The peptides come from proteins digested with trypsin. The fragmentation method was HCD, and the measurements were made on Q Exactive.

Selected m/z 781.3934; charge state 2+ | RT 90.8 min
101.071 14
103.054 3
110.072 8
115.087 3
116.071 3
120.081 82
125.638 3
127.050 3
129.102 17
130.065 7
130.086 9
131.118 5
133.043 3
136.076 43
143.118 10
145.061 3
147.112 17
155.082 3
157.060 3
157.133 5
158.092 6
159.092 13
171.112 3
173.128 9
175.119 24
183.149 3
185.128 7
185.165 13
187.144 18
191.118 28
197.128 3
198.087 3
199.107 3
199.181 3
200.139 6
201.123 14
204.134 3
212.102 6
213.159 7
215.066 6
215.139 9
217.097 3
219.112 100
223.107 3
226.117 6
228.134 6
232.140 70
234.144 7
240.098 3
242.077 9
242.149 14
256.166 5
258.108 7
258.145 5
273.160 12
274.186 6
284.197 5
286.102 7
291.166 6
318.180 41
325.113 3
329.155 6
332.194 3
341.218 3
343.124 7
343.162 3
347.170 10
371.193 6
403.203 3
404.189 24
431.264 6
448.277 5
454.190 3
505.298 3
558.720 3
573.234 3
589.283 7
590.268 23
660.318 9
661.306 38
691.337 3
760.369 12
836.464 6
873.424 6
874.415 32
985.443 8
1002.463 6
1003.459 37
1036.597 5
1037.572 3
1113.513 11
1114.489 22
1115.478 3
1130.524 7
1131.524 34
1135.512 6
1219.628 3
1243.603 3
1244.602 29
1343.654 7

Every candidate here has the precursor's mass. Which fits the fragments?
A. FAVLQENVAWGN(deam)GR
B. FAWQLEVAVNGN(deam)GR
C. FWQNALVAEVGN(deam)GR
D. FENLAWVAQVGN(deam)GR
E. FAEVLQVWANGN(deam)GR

Candidate A. Count of matched b and y ions: 15 for A, 6 for B, 5 for C, 4 for D and 8 for E.

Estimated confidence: confident, 99%
Peak labels:
101.071: imm Q
120.081: imm F
143.118: int. AV-CO
158.092: y1-NH3
159.092: imm W
171.112: int. AV
175.119: y1
185.165: int. VL-CO
191.118: a2
213.159: int. VL
219.112: b2
232.140: y2
240.098: int. QE-H2O
242.149: int. LQ
258.108: int. QE
284.197: int. AVL
318.180: b3
329.155: y3-H2O
341.218: int. VLQ
343.162: int. ENV
347.170: y3
371.193: int. LQE
404.189: y4
431.264: b4
573.234: y5-NH3
590.268: y5
661.306: y6
760.369: y7
874.415: y8
985.443: y9-H2O
1003.459: y9
1113.513: y10-H2O
1114.489: y10-NH3
1131.524: y10
1244.602: y11
1343.654: y12